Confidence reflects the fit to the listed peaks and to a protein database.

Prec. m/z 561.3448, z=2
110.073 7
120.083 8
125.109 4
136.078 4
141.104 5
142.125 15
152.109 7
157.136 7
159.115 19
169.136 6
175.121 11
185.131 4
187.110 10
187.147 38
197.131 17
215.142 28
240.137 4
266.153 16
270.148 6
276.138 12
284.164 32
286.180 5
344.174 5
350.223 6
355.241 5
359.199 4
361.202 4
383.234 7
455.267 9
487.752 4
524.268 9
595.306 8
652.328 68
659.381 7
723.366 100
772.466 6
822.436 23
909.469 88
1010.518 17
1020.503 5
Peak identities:
175.121	y1+
659.381	y5+
772.466	y6+
455.267	y7++
350.223	b3+
110.073	imm H
Proposed sequence: VLHIIEIER
Confidence: probable
PTMs: none
Calculated mass: 1120.6604 Da
Backbone bonds with an ion: 4 of 8
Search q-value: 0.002
Stretches of unproven order: V1-L2, I5-E8
Another precursor seems to contribute: LTSVAGAYWR, charge 2, m/z 562.31; its peaks: b2+ 215.142, y2+ 361.202, y3+ 524.268, y4+ 595.306, y5+ 652.328, y6+ 723.366, y7+ 822.436, y8+ 909.469, y9+ 1010.518

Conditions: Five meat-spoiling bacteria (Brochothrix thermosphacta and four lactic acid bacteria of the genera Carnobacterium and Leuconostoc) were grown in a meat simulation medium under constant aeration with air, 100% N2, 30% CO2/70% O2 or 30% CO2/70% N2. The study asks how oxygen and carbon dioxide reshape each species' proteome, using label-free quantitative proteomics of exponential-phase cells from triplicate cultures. Sample details: material: bacterial cells; medium: meat simulation medium; time: exponential growth phase. Proteins were subjected to digestion with trypsin. Spectra from Q Exactive HF-X, fragmentation method HCD.